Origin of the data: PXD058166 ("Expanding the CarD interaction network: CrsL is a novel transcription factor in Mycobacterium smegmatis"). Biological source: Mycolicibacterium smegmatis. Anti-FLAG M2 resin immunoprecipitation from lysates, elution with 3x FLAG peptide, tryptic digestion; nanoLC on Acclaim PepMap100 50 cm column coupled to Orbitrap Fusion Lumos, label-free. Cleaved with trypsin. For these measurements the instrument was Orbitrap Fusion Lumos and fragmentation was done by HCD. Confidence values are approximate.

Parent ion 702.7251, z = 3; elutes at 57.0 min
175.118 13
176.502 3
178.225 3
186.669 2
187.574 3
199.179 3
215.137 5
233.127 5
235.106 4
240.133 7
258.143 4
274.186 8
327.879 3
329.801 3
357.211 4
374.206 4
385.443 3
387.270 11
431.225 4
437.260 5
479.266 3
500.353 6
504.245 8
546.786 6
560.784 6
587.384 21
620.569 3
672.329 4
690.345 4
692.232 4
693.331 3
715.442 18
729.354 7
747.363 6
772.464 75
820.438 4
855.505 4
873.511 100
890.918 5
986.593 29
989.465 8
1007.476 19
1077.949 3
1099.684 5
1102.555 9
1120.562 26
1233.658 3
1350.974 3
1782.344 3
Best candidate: EKVDFAGPYLITGQSLLVR
Match probability: 0.99
PTMs: none; Theoretical neutral mass: 2105.1521 Da; Intensity explained: 85%; Cleavages seen: 14 of 18; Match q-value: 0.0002; Taxon: Mycolicibacterium smegmatis; Observed mass: 2105.153 Da; Stretches of unproven order: E1-K2, D4-A6, P8-Y9
Fragment annotation:
  175.118 y1
  215.137 int IT
  240.133 b2-18
  258.143 b2
  274.186 y2
  357.211 b3
  374.206 int PYL
  387.270 y3
  431.225 int GPYL
  437.260 y8(2+)
  500.353 y4
  504.245 b9(2+)
  560.784 b10(2+)
  587.384 y5
  672.329 b6-18
  690.345 b6
  715.442 y6
  729.354 b7-18
  747.363 b7
  772.464 y7
  855.505 y8-18
  873.511 y8
  986.593 y9
  989.465 b9-18
  1007.476 b9
  1099.684 y10
  1102.555 b10-18
  1120.562 b10